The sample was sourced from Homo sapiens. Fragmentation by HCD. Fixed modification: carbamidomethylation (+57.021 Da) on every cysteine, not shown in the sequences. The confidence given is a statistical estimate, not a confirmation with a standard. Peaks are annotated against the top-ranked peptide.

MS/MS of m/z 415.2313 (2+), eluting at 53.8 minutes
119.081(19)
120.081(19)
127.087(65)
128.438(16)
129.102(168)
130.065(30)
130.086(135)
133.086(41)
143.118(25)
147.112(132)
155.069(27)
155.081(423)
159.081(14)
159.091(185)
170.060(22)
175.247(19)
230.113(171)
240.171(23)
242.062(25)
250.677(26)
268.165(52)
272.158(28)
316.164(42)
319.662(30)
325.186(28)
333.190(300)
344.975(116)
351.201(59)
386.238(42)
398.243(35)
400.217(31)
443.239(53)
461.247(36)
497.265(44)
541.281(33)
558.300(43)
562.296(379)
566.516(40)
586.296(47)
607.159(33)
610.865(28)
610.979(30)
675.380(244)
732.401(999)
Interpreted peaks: 147.112 y(1) | 333.190 y(2) | 461.247 y(3) | 562.296 y(4) | 675.380 y(5) | 732.401 y(6) | 155.081 b(2) | 268.165 b(3) | 497.265 b(5) | 129.102 y(1)-H2O | 130.086 y(1)-NH3 | 316.164 y(2)-NH3 | 443.239 y(3)-H2O | 351.201 b(4)-H2O | 127.087 a(2) | 240.171 a(3) | 230.113 int. TQ | 272.158 int. GIT | 400.217 int. GITQ | 159.091 imm(W)
Putative peptide: PGITQWK
Confidence: very high
Mods: none
Error: -1.6 ppm
Cleavages seen: 6 of 6
From protein: RNA cytosine C(5)-methyltransferase NSUN2 (NSUN2, Q08J23)
Species: Homo sapiens
Neutral mass: 828.448 Da